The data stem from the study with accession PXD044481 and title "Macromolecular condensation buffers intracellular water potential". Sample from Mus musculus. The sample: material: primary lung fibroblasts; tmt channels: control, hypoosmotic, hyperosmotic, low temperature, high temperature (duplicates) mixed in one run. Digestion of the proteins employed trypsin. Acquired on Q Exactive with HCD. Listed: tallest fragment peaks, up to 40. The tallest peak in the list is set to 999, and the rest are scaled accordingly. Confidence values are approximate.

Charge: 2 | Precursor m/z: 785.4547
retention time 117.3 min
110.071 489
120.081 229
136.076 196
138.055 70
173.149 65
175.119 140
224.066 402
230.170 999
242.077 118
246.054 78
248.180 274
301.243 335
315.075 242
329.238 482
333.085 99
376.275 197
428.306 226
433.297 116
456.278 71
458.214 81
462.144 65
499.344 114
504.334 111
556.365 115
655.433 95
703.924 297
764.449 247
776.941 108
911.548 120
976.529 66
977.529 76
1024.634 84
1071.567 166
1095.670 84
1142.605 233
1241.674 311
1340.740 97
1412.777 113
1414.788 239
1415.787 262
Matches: {"(tmt)-VVAGVANALAHRY": 0.99}
Mods: a TMT 6/10/11-plex tag on the N-terminus; Precursor error: -2.6 ppm; Share of listed intensity explained: 54%; Taxon: Bos taurus; Measured neutral mass: 1568.895 Da; Cleavage: one end was not made by the enzyme; Stretches of unproven order: A6-A8, H11-Y13
What each peak is: 110.071 (immonium H), 136.076 (immonium Y), 230.170 (cleaved tag), 301.243 (a1), 329.238 (b1), 428.306 (b2), 458.214 (y3-NH3), 499.344 (b3), 556.365 (b4), 655.433 (b5), 776.941 (precursor-NH3^2+), 911.548 (b8), 1024.634 (b9), 1071.567 (y10), 1095.670 (b10), 1142.605 (y11), 1241.674 (y12)